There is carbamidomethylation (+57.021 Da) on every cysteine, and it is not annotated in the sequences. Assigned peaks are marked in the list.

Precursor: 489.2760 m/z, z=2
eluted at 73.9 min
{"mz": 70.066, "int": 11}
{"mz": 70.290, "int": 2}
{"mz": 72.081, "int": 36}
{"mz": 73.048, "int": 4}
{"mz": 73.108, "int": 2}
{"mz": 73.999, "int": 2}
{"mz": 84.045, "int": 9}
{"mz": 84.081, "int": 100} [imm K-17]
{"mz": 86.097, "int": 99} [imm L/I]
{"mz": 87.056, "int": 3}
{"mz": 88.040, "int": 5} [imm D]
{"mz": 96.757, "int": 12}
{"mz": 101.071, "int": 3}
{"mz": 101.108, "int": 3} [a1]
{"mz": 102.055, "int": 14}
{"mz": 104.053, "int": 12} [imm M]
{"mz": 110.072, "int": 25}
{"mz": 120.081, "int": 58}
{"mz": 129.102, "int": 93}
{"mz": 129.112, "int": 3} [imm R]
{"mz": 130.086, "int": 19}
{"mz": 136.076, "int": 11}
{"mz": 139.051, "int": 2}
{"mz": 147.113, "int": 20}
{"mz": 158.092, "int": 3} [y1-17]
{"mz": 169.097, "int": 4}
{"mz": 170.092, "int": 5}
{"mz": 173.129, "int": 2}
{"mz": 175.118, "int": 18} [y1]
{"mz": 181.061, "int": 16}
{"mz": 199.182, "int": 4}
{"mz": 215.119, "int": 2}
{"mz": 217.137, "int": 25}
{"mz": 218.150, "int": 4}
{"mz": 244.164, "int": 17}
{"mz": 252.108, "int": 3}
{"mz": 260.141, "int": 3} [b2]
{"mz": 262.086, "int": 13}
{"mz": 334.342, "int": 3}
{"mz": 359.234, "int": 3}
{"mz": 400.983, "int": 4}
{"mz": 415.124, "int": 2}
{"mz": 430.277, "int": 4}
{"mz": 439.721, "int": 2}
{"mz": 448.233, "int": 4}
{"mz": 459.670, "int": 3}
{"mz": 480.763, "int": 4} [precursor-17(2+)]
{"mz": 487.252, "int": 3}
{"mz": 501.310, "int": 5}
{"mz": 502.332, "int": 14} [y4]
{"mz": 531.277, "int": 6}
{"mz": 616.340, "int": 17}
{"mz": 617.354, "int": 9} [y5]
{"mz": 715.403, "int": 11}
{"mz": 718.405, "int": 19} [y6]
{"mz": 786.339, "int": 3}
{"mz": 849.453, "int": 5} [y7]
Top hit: KMTDIITR, near certain, 99%
Formula: C41H76N12O13S; Monoisotopic mass: 976.5376 Da; Error: -0.1 ppm; Intensity explained: 38%; Cleavages seen: 5 of 7; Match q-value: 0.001; Source protein: Small ribosomal subunit protein eS1 (TRIADDRAFT_36460, B3S6Y0); Residues: 166-173

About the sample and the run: The sample was sourced from Trichoplax sp. H2. The sample: material: whole animals. The protein sample was treated with trypsin for digestion. The mass spectrometer used was Q Exactive, with HCD as the fragmentation method.